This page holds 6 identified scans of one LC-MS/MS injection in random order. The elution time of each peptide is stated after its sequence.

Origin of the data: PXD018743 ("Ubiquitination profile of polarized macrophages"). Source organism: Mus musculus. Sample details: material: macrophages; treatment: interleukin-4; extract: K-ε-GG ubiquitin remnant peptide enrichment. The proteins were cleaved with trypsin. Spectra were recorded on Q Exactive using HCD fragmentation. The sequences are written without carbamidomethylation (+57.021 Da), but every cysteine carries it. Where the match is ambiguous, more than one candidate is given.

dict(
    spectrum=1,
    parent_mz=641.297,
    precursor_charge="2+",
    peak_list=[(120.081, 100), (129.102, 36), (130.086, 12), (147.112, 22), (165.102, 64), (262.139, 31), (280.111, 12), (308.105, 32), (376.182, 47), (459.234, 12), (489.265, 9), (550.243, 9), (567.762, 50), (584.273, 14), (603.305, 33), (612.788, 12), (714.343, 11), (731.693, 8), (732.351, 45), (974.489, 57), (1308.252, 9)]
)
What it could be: {"FCK(gg)ENINDK": 0.99}
Annotation: imm(F) = 120.081, y1-H2O = 129.102, y1-NH3 = 130.086, y1 = 147.112, y2 = 262.139, a2 = 280.111, b2 = 308.105, y3 = 376.182, y4 = 489.265, b3 = 550.243, y8++ = 567.762, y5 = 603.305, y6-H2O = 714.343, y6 = 732.351, y7 = 974.489
Recorded at 26.2 min

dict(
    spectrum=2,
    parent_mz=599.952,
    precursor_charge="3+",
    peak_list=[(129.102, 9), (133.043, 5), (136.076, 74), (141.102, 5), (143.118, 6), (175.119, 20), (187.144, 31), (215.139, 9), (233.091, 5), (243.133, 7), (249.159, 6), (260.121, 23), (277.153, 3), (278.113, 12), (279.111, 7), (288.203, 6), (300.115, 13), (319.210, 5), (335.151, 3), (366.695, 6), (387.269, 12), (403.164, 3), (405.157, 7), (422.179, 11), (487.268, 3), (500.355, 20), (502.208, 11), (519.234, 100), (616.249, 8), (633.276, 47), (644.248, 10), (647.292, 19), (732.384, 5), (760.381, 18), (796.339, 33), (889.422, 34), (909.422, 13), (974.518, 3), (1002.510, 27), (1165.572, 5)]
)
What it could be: {"K(gg)PFCLELYNPSCR": 0.99}
Annotation: imm(C(cam)) = 133.043, imm(Y) = 136.076, y1 = 175.119, internal LE-CO = 215.139, internal LE = 243.133, internal LY-CO = 249.159, y4++ = 260.121, internal LY = 277.153, internal YN = 278.113, y2 = 335.151, internal CLE = 403.164, y3-NH3 = 405.157, y3 = 422.179, b3 = 487.268, y4-NH3 = 502.208, y4 = 519.234, y5-NH3 = 616.249, y5 = 633.276, b4 = 647.292, a5 = 732.384, b5 = 760.381, y6 = 796.339, b6 = 889.422, y7 = 909.422, a7 = 974.518, b7 = 1002.510, b8 = 1165.572
Recorded at 59.1 min

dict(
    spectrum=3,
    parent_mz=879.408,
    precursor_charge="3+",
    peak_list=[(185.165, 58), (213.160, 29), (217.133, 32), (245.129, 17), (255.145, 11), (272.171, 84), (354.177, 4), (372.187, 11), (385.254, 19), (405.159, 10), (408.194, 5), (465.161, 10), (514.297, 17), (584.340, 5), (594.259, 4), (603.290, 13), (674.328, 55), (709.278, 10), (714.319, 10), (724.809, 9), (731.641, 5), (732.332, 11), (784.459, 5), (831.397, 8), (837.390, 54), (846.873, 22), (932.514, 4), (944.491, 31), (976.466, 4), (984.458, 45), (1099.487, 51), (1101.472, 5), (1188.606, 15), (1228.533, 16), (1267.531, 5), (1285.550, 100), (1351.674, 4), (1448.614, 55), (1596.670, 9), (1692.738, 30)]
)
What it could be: {"IVEK(gg)SLCPFYGEDFYCEIPR": 0.99}
Annotation: a2 = 185.165, b2 = 213.160, internal PF-CO = 217.133, internal PF = 245.129, y2-NH3 = 255.145, y2 = 272.171, internal EK(gg)-H2O = 354.177, internal EK(gg) = 372.187, y3 = 385.254, internal CPF = 405.159, internal PFY = 408.194, internal YGED = 465.161, y4 = 514.297, b4 = 584.340, internal PFYGE = 594.259, internal K(gg)SLC = 603.290, y5 = 674.328, internal PFYGED = 709.278, y11++ = 724.809, b6 = 784.459, y6 = 837.390, y13++ = 846.873, b7 = 944.491, y7 = 984.458, y8 = 1099.487, b9 = 1188.606, y9 = 1228.533, y10-H2O = 1267.531, y10 = 1285.550, b10 = 1351.674, y11 = 1448.614, y13 = 1692.738
Recorded at 70.2 min

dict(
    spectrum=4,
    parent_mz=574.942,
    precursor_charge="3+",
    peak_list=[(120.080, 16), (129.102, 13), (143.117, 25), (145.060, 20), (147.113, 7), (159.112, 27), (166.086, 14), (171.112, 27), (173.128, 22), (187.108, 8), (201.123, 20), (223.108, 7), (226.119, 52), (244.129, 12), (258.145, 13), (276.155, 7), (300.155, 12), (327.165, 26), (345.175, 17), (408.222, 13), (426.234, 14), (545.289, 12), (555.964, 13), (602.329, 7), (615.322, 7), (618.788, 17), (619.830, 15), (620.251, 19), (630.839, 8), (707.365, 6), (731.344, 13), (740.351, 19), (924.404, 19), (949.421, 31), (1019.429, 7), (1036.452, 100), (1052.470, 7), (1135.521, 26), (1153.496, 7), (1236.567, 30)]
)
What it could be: {"GSVGSVTVSSK(gg)DNDEK": 0.99}
Annotation: y1-H2O = 129.102, b2 = 145.060, y1 = 147.113, internal SV-CO = 159.112, internal VT-CO = 173.128, internal SV = 187.108, internal VT = 201.123, b3-H2O = 226.119, b3 = 244.129, y2-H2O = 258.145, y2 = 276.155, internal GSVT = 345.175, y10++ = 618.788, y5 = 620.251, y13-H2O++ = 731.344, y13++ = 740.351, y7 = 949.421, y8-NH3 = 1019.429, y8 = 1036.452, y9 = 1135.521, y10 = 1236.567
Recorded at 26.3 min

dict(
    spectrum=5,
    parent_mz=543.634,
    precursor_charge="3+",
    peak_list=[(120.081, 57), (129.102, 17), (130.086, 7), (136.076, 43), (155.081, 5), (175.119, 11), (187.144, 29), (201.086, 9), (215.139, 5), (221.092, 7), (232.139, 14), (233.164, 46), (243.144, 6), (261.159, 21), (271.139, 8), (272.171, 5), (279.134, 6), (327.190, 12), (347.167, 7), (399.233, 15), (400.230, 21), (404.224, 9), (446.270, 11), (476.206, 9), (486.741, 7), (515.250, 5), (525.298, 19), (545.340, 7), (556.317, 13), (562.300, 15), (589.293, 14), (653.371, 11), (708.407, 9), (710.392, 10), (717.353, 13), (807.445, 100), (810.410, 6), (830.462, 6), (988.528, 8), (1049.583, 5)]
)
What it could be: {"LFYGVK(gg)PGPGVGAPR": 0.99}
Annotation: imm(F) = 120.081, imm(Y) = 136.076, internal PG = 155.081, y1 = 175.119, internal YG = 221.092, a2 = 233.164, b2 = 261.159, y2 = 272.171, y7++ = 327.190, internal GVK(gg) = 399.233, y4 = 400.230, y9++ = 404.224, y10++ = 525.298, y6 = 556.317, b5-H2O = 562.300, y7 = 653.371, y8 = 710.392, y9 = 807.445, y10 = 1049.583
Recorded at 47.8 min

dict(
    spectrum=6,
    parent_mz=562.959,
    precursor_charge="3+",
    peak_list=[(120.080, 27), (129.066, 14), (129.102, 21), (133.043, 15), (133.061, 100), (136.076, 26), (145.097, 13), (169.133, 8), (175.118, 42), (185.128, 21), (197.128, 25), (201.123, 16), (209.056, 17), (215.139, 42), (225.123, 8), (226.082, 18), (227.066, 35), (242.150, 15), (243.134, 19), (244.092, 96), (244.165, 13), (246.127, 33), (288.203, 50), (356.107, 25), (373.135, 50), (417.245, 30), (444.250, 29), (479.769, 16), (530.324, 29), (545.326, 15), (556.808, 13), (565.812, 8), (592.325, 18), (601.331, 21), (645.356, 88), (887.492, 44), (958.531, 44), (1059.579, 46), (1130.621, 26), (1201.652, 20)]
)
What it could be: {"DQEIAATAK(gg)DLEIR": 0.99}
Annotation: y1 = 175.118, internal IA = 185.128, internal EI-CO = 215.139, internal EI-H2O = 225.123, b2-H2O = 226.082, b2-NH3 = 227.066, internal EI = 243.134, b2 = 244.092, y2 = 288.203, b3-NH3 = 356.107, b3 = 373.135, y3 = 417.245, y6++ = 444.250, y7++ = 479.769, y4 = 530.324, y9-H2O++ = 556.808, y9++ = 565.812, y10-H2O++ = 592.325, y10++ = 601.331, y5 = 645.356, y6 = 887.492, y7 = 958.531, y8 = 1059.579, y9 = 1130.621, y10 = 1201.652
Recorded at 52.4 min